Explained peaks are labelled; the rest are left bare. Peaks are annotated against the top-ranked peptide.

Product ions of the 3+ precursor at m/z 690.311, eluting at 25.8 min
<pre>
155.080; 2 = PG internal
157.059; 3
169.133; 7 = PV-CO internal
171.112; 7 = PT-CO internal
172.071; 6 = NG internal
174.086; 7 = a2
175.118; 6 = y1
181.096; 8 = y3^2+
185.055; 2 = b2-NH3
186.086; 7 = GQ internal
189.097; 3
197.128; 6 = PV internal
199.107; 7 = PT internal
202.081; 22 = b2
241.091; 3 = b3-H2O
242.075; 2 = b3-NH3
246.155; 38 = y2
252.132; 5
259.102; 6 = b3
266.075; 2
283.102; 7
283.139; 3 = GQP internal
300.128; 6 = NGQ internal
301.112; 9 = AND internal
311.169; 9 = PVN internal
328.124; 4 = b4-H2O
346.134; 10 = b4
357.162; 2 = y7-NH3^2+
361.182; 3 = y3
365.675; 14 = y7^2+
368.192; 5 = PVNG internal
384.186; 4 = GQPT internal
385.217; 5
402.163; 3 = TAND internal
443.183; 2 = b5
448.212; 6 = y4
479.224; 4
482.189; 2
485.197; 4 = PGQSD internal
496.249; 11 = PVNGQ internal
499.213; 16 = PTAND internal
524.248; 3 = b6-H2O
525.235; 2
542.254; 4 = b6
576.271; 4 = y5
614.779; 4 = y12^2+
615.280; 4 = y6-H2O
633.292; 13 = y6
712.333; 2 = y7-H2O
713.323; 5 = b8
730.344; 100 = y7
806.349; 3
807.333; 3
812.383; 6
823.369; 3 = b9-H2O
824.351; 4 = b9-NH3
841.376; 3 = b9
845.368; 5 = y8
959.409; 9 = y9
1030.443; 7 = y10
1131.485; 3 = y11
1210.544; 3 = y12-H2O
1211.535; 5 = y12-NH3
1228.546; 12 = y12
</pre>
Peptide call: NSGSPVNGQPTANDPGQSDAR 0.99
Modified residues: none | Chemical formula: C81H129N29O35 | Monoisotopic mass: 2067.9206 Da | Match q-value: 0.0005 | From protein: Uncharacterized protein (NITMOv2_0568, A0A0K2G824) | Position in protein: 38-58 | Protein's organism: Nitrospira moscoviensis | Measured neutral mass: 2067.911 Da

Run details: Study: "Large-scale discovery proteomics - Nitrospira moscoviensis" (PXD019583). The biological source of the sample is Nitrospira moscoviensis. Protein digestion was performed with trypsin. For these measurements the instrument was Q Exactive.